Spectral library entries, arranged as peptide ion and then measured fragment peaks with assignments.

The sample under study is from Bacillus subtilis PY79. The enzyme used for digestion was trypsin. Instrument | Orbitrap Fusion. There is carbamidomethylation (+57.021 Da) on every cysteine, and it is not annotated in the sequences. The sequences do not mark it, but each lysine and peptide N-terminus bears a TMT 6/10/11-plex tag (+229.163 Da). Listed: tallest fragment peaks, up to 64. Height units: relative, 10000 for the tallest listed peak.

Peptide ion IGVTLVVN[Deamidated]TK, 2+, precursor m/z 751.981
110.072: 786
120.081: 145
136.076: 172
175.119: 257
176.160: 556
183.150: 105
188.160: 490
215.140: 104 [internal-TL]
230.171: 4299 [cleaved tag]
248.181: 1001
258.146: 154 [internal-GVT]
259.266: 10000
301.244: 101
314.208: 109 [internal-VTL]
315.260: 1068 [a1]
319.199: 152
329.239: 172
343.255: 1063 [b1]
353.219: 226
371.230: 177 [internal-GVTL]
376.277: 1094 [y1]
400.277: 1805 [b2]
433.299: 174
434.226: 115
470.299: 118
471.350: 849 [a3]
477.325: 4578 [y2]
499.346: 1348 [b3]
501.316: 417
509.342: 129
537.336: 829
556.366: 256
572.398: 186 [a4]
575.326: 168 [y3-NH3]
582.383: 264 [b4-H2O]
585.302: 120
586.378: 175
592.352: 1997 [y3]
600.393: 1698 [b4]
636.405: 466
669.452: 118
685.483: 500 [a5]
691.420: 929 [y4]
695.467: 371 [b5-H2O]
713.478: 1964 [b5]
742.978: 102 [prec-H2O++]
772.462: 130
784.551: 247 [a6]
787.407: 145
790.489: 473 [y5]
812.546: 1843 [b6]
886.474: 120
903.572: 249 [y6]
911.614: 729 [b7]
1004.620: 511 [y7]
1026.641: 1357 [b8]
1076.660: 104
1127.684: 107 [b9]
1160.707: 478 [y9]
1273.796: 176
1344.823: 1007
1442.810: 128
1502.957: 2532 [prec]
1669.911: 305
Est. probability: 0.99

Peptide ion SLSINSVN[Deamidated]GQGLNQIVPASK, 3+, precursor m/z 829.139
110.071: 900
120.081: 435
136.076: 456
143.118: 177
150.113: 281
150.124: 221
173.056: 166 [internal-N[Deamidated]G]
175.119: 315
176.160: 378
178.231: 408
188.160: 282
226.083: 284
230.170: 3374 [cleaved tag]
243.109: 710 [internal-NQ]
248.181: 3215
259.267: 10000
264.176: 167
315.259: 294
317.202: 268 [b1]
339.167: 222
343.255: 177
344.214: 442
356.194: 294 [internal-LNQ]
376.276: 1421 [y1]
407.237: 415
416.243: 258
429.303: 208
430.287: 412 [b2]
433.299: 276
457.299: 289
463.309: 1227 [y2]
473.330: 394
517.319: 907 [b3]
534.346: 808 [y3]
587.325: 335
602.408: 387 [a4]
612.393: 331 [b4-H2O]
630.403: 1133 [b4]
631.400: 7236 [y4]
715.386: 414
730.468: 2166 [y5]
744.447: 1373 [b5]
772.409: 205
803.486: 297 [a6]
813.469: 895 [b6-H2O]
831.480: 1771 [b6]
843.551: 415 [y6]
902.555: 380 [a7]
912.537: 517 [b7-H2O]
913.528: 204 [b7-NH3]
930.547: 1142 [b7]
977.641: 262
1028.548: 211
1045.575: 1971 [b8]
1102.595: 746 [b9]
1119.621: 301
1200.631: 249
1230.657: 700 [b10]
1269.665: 811 [b11-H2O]
1287.674: 1940 [b11]
1499.802: 168
1557.860: 578
1642.870: 352 [b14]
1692.924: 267
Est. probability: 0.99